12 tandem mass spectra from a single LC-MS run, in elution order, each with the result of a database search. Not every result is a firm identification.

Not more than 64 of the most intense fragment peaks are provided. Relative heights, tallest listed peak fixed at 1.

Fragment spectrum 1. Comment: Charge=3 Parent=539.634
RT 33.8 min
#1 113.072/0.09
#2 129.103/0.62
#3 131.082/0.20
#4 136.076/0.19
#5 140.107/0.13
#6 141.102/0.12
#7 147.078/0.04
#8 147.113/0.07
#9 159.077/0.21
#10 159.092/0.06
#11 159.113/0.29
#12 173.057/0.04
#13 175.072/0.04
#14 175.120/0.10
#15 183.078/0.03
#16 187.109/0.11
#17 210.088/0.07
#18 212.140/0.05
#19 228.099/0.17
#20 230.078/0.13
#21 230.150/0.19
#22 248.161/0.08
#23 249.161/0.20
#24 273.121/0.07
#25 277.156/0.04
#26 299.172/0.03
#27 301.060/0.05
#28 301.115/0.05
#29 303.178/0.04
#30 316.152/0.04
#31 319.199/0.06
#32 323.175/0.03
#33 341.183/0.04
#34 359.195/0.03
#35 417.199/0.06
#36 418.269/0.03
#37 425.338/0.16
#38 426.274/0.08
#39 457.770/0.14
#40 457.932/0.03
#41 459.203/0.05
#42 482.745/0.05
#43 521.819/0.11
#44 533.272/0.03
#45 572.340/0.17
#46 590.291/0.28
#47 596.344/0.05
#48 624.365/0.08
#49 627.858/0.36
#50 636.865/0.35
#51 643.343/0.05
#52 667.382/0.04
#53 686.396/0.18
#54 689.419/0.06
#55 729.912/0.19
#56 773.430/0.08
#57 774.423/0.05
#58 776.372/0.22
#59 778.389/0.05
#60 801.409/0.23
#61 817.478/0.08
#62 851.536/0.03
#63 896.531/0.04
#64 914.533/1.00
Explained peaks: {"147.11": "y1", "248.16": "y2", "319.20": "y3", "418.27": "y4", "689.42": "y6", "817.48": "y8", "914.53": "y9", "457.77": "y9++", "521.82": "y10++", "572.34": "y11++", "636.87": "y12++", "686.40": "y13++", "457.93": "y13+++", "729.91": "y14++", "773.43": "y15++", "159.08": "b2", "129.10": "y1-H2O", "230.15": "y2-H2O", "896.53": "y9-H2O", "627.86": "y12-H2O++", "228.10": "b3-H2O", "131.08": "a2", "147.08": "internal SS-CO", "159.11": "internal SV-CO", "175.07": "internal SS", "187.11": "internal SV", "316.15": "internal SVE", "341.18": "internal ETK-H2O", "359.20": "internal ETK", "417.20": "internal SVET", "596.34": "internal PGASK(prop)V"}
First choice: ASSVETKPGASK(prop)VATK
Chance of being right: 0.80

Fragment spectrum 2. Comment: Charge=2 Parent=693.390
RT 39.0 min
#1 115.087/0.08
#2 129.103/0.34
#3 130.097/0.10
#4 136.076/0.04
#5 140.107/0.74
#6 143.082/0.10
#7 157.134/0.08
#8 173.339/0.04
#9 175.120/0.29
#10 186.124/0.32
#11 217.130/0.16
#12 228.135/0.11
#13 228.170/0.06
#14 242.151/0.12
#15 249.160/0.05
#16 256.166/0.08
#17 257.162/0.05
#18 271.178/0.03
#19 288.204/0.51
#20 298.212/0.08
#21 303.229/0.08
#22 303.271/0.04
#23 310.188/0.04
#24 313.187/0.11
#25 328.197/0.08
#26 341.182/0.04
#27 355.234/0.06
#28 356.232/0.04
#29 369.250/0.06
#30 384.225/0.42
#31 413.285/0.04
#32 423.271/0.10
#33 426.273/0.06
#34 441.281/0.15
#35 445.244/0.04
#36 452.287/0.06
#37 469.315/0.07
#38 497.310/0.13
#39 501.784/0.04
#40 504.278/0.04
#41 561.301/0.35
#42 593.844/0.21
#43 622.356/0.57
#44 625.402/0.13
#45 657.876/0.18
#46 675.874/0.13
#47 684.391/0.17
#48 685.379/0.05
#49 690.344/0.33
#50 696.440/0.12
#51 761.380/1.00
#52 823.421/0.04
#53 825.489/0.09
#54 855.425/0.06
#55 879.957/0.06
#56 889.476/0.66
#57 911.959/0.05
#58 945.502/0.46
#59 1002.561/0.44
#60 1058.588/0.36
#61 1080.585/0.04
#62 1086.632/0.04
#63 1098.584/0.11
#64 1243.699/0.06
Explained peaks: {"175.12": "y1", "288.20": "y2", "504.28": "y4", "561.30": "y5", "690.34": "y6", "761.38": "y7", "889.48": "y8", "445.24": "y8++", "1002.56": "y9", "501.78": "y9++", "593.84": "y10++", "1243.70": "y11", "622.36": "y11++", "657.88": "y12++", "143.08": "b2", "384.23": "b4", "497.31": "b5", "625.40": "b6", "696.44": "b7", "825.49": "b8", "1098.58": "b11", "271.18": "y2-NH3", "115.09": "a2", "356.23": "a4", "469.32": "a5", "684.39": "prec-H2O++", "242.15": "internal GK(prop)", "298.21": "internal K(prop)L", "313.19": "internal AGK(prop)", "355.23": "internal GK(prop)L", "426.27": "internal AGK(prop)L"}
First choice: AAGK(prop)LKAEGSEIR
Chance of being right: 0.45
Lower-ranked matches: AAGKLK(prop)AEGSEIR (0.40)
These differ only in where the modification sits.
Species: Homo sapiens

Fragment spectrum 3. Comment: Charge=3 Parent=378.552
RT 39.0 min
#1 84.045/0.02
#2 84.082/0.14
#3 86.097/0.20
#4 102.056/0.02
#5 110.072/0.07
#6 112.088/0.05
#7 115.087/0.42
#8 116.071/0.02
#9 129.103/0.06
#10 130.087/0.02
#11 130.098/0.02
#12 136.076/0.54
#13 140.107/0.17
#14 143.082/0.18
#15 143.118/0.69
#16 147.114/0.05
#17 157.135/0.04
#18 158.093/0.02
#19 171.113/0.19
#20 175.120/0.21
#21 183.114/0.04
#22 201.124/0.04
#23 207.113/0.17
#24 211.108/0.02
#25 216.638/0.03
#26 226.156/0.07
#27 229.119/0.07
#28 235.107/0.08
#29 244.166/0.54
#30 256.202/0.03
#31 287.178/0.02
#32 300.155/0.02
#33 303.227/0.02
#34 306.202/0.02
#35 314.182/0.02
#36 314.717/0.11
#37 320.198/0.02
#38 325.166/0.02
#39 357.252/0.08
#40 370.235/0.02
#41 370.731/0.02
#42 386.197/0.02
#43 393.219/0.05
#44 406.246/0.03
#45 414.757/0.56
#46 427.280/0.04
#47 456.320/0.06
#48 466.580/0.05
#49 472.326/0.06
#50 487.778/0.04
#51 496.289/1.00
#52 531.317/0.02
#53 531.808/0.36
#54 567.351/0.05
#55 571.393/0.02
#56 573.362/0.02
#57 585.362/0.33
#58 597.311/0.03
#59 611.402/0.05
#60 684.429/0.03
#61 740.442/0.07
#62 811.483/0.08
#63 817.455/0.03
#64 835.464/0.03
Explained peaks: {"175.12": "y1", "314.72": "y4++", "414.76": "y6++", "496.29": "y7++", "531.81": "y8++", "143.08": "b2", "158.09": "y1-NH3", "427.28": "y3-NH3", "611.40": "y4-NH3", "306.20": "y4-NH3++", "740.44": "y5-NH3", "370.24": "y5-H2O++", "811.48": "y6-NH3", "406.25": "y6-NH3++", "487.78": "y7-NH3++", "393.22": "b7-H2O++", "115.09": "a2", "207.11": "internal AY-CO", "235.11": "internal AY", "84.05": "imm(E-H2O)", "86.10": "imm(L/I)", "102.06": "imm(E)", "112.09": "imm(R-NH3)", "136.08": "imm(Y)"}
First choice: AAYAEK(prop)LRR
Chance of being right: 0.90
Mods: propionylation on K6
Intensity explained: 57%
Species: Homo sapiens

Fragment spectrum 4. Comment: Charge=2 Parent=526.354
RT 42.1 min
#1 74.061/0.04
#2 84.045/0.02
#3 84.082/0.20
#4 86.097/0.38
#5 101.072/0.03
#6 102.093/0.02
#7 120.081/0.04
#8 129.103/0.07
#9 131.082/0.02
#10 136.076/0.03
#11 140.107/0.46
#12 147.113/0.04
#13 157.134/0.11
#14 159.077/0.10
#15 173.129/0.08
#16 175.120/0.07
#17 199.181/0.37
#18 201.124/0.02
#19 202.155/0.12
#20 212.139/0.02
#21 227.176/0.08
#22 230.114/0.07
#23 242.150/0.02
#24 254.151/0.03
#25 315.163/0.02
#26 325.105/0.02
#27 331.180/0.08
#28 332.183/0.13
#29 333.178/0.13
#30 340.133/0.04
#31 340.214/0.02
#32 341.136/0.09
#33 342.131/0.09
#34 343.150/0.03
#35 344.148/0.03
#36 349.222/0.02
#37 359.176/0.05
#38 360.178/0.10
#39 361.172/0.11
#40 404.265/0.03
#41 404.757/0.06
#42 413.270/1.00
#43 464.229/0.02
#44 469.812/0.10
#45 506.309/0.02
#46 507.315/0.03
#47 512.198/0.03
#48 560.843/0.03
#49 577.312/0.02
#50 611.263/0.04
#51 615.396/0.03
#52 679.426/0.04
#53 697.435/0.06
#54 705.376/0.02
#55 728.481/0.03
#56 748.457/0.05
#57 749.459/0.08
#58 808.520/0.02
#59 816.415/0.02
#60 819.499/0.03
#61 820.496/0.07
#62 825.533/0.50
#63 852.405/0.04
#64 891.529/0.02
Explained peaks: {"147.11": "y1", "615.40": "y4", "728.48": "y5", "825.53": "y6", "413.27": "y6++", "469.81": "y7++", "227.18": "b2", "129.10": "y1-H2O", "404.76": "y6-NH3++", "199.18": "a2", "679.43": "internal PLRQK(prop)", "84.05": "imm(Q-NH3)", "84.08": "imm(K-NH3)", "86.10": "imm(L/I)", "101.07": "imm(Q)"}
First choice: LLPLRQK(prop)K
Chance of being right: 0.85
Mods: propionylation on K7
Intensity explained: 51%
Species: Homo sapiens

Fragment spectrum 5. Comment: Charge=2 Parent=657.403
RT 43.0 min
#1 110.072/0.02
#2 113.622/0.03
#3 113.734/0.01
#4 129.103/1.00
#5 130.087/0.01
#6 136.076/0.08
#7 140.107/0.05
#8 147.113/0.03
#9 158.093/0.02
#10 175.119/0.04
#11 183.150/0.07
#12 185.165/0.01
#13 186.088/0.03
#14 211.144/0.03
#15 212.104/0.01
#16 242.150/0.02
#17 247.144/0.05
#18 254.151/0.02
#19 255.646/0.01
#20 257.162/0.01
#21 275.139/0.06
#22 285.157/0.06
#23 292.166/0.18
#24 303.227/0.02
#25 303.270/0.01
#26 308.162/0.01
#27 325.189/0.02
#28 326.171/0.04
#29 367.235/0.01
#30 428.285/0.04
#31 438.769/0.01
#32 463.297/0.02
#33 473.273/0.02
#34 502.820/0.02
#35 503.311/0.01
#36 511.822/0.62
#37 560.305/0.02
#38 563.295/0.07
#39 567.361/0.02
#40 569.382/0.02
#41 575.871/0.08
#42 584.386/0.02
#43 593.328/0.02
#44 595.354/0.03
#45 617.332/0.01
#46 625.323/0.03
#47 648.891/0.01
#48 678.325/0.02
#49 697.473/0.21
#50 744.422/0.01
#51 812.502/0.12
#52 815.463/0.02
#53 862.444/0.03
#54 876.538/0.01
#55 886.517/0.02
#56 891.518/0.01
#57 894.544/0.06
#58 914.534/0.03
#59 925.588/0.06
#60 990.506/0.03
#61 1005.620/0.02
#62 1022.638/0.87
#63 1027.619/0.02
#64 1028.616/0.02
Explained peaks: {"147.11": "y1", "428.29": "y3", "584.39": "y4", "697.47": "y5", "812.50": "y6", "925.59": "y7", "463.30": "y7++", "1022.64": "y8", "511.82": "y8++", "575.87": "y9++", "292.17": "b2", "617.33": "b5", "886.52": "b7", "129.10": "y1-H2O", "130.09": "y1-NH3", "567.36": "y4-NH3", "1005.62": "y8-NH3", "502.82": "y8-H2O++", "503.31": "y8-NH3++", "275.14": "b2-NH3", "648.89": "prec-NH3++", "183.15": "internal PL-CO", "211.14": "internal PL", "326.17": "internal PLD", "595.35": "internal PLDLR", "136.08": "imm(Y)"}
First choice: YKPLDLRPK(prop)K
Chance of being right: 0.90
Mods: propionylation on K9
Intensity explained: 80%
Species: Homo sapiens

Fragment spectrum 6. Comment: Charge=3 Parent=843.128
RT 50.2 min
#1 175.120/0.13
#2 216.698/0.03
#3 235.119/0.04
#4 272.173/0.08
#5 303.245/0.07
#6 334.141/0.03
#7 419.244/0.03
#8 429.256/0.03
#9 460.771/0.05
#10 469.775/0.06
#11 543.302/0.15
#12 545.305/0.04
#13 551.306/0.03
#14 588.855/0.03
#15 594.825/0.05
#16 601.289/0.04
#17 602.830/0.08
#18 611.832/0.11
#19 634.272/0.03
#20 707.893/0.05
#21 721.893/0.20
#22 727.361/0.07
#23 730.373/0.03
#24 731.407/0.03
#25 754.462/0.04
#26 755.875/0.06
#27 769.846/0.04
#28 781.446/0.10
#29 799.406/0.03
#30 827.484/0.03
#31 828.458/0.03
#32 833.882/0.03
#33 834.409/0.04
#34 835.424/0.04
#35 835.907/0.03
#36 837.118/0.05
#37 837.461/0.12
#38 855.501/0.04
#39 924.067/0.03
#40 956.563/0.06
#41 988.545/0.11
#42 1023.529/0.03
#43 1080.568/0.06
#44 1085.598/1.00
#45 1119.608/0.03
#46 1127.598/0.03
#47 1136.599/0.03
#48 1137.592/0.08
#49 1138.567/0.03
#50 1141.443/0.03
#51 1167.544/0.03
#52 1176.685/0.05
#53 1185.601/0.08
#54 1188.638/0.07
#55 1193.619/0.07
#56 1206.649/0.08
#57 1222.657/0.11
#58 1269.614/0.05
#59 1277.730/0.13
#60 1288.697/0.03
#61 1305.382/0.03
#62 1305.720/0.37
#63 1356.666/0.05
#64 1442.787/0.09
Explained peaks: {"175.12": "y1", "731.41": "y6", "988.55": "y9", "1085.60": "y10", "543.30": "y10++", "1222.66": "y11", "611.83": "y11++", "754.46": "b7", "855.50": "b8", "956.56": "b9", "1206.65": "b11", "1305.72": "b12", "1442.79": "b13", "721.89": "b13++", "1127.60": "b21++", "602.83": "y11-H2O++", "469.78": "b9-H2O++", "551.31": "b10-H2O++", "1188.64": "b11-H2O", "594.83": "b11-H2O++", "1288.70": "b12-NH3", "1277.73": "a12", "837.12": "prec-H2O+++", "837.46": "prec-NH3+++", "235.12": "internal HP"}
First choice: RLK(prop)GSGVTTYSVHPGTVQSELVR
Chance of being right: 0.85
Mods: propionylation on K3
Intensity explained: 66%
Species: Homo sapiens

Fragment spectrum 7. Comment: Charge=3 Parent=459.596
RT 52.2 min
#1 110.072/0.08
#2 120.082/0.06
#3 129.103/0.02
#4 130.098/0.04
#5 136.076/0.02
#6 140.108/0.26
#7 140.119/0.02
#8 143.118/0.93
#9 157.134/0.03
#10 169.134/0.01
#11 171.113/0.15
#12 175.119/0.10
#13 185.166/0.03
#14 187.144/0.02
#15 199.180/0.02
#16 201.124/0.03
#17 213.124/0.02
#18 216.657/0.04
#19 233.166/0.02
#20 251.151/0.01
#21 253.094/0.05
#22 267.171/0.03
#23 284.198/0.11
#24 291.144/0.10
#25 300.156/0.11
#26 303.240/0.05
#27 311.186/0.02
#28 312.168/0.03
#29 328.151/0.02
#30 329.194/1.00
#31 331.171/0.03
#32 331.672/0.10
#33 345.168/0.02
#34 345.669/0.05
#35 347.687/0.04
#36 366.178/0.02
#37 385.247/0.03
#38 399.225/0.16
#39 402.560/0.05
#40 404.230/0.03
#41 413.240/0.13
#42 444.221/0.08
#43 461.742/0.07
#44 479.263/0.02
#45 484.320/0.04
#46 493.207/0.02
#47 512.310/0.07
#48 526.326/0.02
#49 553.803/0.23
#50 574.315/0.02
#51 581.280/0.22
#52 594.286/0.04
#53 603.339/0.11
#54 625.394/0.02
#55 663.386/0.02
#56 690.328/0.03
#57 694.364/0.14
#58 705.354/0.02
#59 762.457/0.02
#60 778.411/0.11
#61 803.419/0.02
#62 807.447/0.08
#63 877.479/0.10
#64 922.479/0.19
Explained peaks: {"175.12": "y1", "329.19": "y3", "444.22": "y4", "581.28": "y5", "291.14": "y5++", "694.36": "y6", "347.69": "y6++", "807.45": "y7", "404.23": "y7++", "922.48": "y8", "461.74": "y8++", "553.80": "y9++", "603.34": "y10++", "402.56": "y10+++", "171.11": "b2", "311.19": "y3-H2O", "312.17": "y3-NH3", "143.12": "a2", "251.15": "internal IH", "253.09": "internal HD", "284.20": "internal VK(prop)", "300.16": "internal K(prop)D", "366.18": "internal IHD", "399.23": "internal VK(prop)D", "413.24": "internal K(prop)DI", "479.26": "internal DIIH", "512.31": "internal IVK(prop)D", "526.33": "internal K(prop)DII", "110.07": "imm(H)"}
First choice: GIVK(prop)DIIHDPGR with an M+1 precursor
Chance of being right: 0.90
Mods: propionylation on K4
Intensity explained: 75%
Species: Homo sapiens

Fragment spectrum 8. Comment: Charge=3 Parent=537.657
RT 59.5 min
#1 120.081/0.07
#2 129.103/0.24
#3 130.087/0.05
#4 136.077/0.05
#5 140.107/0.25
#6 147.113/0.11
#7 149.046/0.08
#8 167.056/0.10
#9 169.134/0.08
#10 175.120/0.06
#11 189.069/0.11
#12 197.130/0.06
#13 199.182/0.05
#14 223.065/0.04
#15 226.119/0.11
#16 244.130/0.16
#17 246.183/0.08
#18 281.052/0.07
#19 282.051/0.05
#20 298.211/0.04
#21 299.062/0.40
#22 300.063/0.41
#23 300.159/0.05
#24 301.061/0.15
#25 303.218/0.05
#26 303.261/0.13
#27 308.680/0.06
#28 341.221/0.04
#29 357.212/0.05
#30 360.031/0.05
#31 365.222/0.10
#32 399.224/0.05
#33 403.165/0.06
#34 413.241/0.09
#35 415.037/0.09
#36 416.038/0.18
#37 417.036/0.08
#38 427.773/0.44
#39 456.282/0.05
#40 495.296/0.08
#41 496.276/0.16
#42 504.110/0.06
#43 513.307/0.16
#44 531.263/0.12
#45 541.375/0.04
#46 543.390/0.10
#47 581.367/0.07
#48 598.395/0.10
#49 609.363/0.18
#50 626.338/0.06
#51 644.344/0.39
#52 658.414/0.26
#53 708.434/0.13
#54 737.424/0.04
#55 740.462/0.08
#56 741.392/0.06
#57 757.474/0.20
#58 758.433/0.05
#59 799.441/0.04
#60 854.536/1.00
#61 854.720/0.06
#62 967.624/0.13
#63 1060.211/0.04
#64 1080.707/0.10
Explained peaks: {"147.11": "y1", "246.18": "y2", "543.39": "y4", "658.41": "y5", "854.54": "y7", "427.77": "y7++", "967.62": "y8", "1080.71": "y9", "740.46": "y13++", "189.07": "b2", "403.17": "b4", "531.26": "b5", "644.34": "b6", "129.10": "y1-H2O", "130.09": "y1-NH3", "626.34": "b6-H2O", "169.13": "internal PV-CO", "197.13": "internal PV", "244.13": "internal DK", "298.21": "internal K(prop)L", "300.16": "internal DK(prop)", "357.21": "internal DKI", "399.22": "internal VDK(prop)", "413.24": "internal DK(prop)L", "456.28": "internal VDKI", "496.28": "internal PVDK(prop)", "609.36": "internal PVDK(prop)L", "708.43": "internal PVDK(prop)LV"}
First choice: MGVDKIIPVDK(prop)LVK
Chance of being right: 0.90
Mods: propionylation on K11
Intensity explained: 55%
Species: Homo sapiens

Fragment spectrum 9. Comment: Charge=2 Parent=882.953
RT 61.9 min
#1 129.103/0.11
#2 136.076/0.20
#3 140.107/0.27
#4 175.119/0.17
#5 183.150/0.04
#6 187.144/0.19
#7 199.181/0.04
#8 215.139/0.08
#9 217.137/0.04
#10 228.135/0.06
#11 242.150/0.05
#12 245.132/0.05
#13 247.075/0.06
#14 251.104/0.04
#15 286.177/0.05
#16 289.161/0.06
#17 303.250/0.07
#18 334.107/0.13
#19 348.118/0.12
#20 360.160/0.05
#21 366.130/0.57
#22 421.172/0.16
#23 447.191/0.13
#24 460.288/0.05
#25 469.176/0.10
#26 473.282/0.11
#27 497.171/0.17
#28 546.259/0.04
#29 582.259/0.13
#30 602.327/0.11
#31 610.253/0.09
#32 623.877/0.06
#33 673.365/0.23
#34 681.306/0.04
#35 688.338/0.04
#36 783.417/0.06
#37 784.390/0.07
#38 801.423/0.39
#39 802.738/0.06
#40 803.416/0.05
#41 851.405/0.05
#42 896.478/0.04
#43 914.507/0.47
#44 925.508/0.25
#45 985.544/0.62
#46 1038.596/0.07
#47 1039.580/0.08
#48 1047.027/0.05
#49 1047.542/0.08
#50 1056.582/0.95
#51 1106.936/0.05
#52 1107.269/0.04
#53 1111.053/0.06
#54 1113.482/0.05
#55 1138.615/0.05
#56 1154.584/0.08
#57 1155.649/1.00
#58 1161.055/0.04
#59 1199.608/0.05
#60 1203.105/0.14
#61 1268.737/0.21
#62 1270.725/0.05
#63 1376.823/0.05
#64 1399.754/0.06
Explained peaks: {"175.12": "y1", "289.16": "y2", "473.28": "y3", "602.33": "y4", "673.37": "y5", "801.42": "y6", "914.51": "y7", "985.54": "y8", "1056.58": "y9", "1155.65": "y10", "1268.74": "y11", "251.10": "b2", "366.13": "b3", "497.17": "b4", "610.25": "b5", "851.41": "b8", "783.42": "y6-H2O", "784.39": "y6-NH3", "1138.62": "y10-NH3", "348.12": "b3-H2O", "469.18": "a4", "582.26": "a5", "217.14": "internal MI-CO", "242.15": "internal IQ", "245.13": "internal MI", "247.08": "internal DM", "334.11": "internal SDM", "360.16": "internal DMI", "447.19": "internal SDMI", "136.08": "imm(Y)"}
First choice: YSDMIVAAIQAEK(prop)NR
Chance of being right: 0.90
Mods: propionylation on K13
Intensity explained: 71%
Species: Homo sapiens

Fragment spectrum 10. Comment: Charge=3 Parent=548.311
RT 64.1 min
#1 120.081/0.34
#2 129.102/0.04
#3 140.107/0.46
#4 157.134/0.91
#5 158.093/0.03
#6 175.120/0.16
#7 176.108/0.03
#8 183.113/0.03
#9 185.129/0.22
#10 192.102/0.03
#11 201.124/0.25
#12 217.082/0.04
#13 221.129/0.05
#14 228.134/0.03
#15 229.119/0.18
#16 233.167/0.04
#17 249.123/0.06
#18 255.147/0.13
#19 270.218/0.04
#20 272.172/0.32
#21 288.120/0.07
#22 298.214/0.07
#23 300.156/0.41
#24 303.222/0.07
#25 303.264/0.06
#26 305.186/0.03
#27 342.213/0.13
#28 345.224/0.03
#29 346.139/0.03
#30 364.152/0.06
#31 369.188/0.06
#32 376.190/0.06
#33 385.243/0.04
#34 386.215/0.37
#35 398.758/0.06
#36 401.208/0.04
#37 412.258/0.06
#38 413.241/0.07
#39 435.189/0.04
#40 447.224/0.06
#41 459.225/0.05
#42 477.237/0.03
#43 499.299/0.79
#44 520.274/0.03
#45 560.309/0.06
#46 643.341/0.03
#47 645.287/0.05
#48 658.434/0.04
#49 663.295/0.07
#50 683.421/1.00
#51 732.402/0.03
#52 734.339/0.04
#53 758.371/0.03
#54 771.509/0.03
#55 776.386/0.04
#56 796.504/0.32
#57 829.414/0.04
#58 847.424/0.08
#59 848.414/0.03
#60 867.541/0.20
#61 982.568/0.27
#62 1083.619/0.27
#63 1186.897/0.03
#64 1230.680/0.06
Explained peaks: {"175.12": "y1", "272.17": "y2", "386.22": "y3", "499.30": "y4", "683.42": "y5", "342.21": "y5++", "796.50": "y6", "398.76": "y6++", "867.54": "y7", "982.57": "y8", "1083.62": "y9", "1230.68": "y10", "185.13": "b2", "300.16": "b3", "413.24": "b4", "560.31": "b5", "776.39": "b7", "847.42": "b8", "158.09": "y1-NH3", "255.15": "y2-NH3", "369.19": "y3-NH3", "643.34": "b6-H2O", "758.37": "b7-H2O", "829.41": "b8-H2O", "157.13": "a2", "385.24": "a4", "201.12": "internal ID-CO", "217.08": "internal TD", "221.13": "internal FT-CO", "228.13": "internal LN", "229.12": "internal ID", "249.12": "internal FT", "270.22": "internal IK(prop)-CO", "288.12": "internal TDA", "298.21": "internal IK(prop)", "346.14": "internal FTD-H2O", "364.15": "internal FTD", "376.19": "internal DLF", "412.26": "internal K(prop)LN", "435.19": "internal FTDA", "477.24": "internal DLFT", "120.08": "imm(F)"}
First choice: AIDLFTDAIK(prop)LNPR
Chance of being right: 0.90
Mods: propionylation on K10
Intensity explained: 85%

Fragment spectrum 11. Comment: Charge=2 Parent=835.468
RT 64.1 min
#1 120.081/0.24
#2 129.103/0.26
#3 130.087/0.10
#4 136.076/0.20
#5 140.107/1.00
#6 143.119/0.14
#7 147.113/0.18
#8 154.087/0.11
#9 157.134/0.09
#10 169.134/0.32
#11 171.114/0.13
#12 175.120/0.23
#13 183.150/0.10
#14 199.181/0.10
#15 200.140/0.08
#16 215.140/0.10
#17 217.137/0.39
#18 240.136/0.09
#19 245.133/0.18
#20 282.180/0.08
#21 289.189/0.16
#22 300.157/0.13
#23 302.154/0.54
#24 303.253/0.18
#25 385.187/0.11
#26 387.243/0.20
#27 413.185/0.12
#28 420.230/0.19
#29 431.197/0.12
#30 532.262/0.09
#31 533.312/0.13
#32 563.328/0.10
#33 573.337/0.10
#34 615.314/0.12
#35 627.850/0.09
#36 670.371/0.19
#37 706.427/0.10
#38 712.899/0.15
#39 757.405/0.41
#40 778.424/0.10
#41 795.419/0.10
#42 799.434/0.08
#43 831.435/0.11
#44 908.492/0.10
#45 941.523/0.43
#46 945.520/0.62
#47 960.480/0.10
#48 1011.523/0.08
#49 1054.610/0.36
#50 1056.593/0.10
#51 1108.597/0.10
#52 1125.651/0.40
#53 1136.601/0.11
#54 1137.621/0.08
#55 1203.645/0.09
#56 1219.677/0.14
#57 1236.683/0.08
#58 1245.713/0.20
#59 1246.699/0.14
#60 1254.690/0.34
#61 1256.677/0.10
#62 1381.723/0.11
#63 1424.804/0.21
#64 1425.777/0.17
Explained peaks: {"147.11": "y1", "289.19": "y3", "420.23": "y4", "533.31": "y5", "670.37": "y6", "757.41": "y7", "941.52": "y8", "1054.61": "y9", "1125.65": "y10", "563.33": "y10++", "1254.69": "y11", "627.85": "y11++", "1424.80": "y13", "712.90": "y13++", "778.42": "y14++", "245.13": "b2", "302.15": "b3", "615.31": "b6", "129.10": "y1-H2O", "130.09": "y1-NH3", "200.14": "y2-H2O", "1236.68": "y11-H2O", "217.14": "a2", "143.12": "internal GL-CO", "171.11": "internal GL", "300.16": "internal GLE", "431.20": "internal MGLE"}
First choice: LMGLEALK(prop)SHIMAAK with an M+1 precursor
Chance of being right: 0.90
Mods: propionylation on K8
Intensity explained: 48%
Species: Homo sapiens

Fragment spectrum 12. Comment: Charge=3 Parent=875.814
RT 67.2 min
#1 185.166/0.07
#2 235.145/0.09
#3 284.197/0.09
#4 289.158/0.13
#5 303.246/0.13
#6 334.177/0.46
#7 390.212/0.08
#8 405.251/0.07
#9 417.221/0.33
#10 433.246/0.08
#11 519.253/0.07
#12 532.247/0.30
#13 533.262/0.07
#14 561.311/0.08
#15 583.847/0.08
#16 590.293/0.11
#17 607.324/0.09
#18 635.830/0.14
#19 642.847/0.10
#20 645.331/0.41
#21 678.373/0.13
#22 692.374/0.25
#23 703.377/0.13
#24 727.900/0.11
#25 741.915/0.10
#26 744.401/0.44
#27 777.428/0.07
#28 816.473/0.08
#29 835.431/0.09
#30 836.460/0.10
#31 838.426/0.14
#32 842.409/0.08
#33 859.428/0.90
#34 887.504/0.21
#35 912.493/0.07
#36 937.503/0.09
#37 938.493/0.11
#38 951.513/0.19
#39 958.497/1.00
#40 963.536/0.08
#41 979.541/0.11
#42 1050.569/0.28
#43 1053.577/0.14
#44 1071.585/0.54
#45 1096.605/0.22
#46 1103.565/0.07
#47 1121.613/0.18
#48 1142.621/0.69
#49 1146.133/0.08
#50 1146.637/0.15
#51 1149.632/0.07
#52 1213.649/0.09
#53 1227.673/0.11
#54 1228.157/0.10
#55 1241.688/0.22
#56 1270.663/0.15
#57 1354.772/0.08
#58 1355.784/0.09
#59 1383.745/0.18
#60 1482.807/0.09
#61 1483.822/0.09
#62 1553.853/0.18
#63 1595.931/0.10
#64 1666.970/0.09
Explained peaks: {"289.16": "y2", "417.22": "y3", "532.25": "y4", "645.33": "y5", "744.40": "y6", "859.43": "y7", "958.50": "y8", "1071.59": "y9", "1142.62": "y10", "1241.69": "y11", "1354.77": "y12", "1595.93": "y14", "1666.97": "y15", "979.54": "y18++", "1096.61": "y20++", "1146.13": "y21++", "1227.67": "y22++", "334.18": "b3", "433.25": "b4", "1270.66": "b12", "635.83": "b12++", "1383.75": "b13", "692.37": "b13++", "1482.81": "b14", "741.92": "b14++", "1553.85": "b15", "777.43": "b15++", "842.41": "y7-NH3", "1053.58": "y9-H2O", "405.25": "a4", "284.20": "internal LVA", "1146.64": "y21++ isotope", "1355.78": "y12 isotope", "1483.82": "b14 isotope"}
First choice: VAYVSFGPHAGK(prop)LVAIVDVIDQNR with an M+1 precursor
Chance of being right: 0.90
Mods: propionylation on K12
Intensity explained: 71%
Species: Homo sapiens

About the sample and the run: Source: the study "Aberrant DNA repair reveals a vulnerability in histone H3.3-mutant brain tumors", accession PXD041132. The sample derives from Homo sapiens. Sample details: strain: U2OS; material: cells (histone gel bands from total extract). Proteolytic enzyme: trypsin. Acquisition details: instrument Q Exactive HF, fragmentation HCD.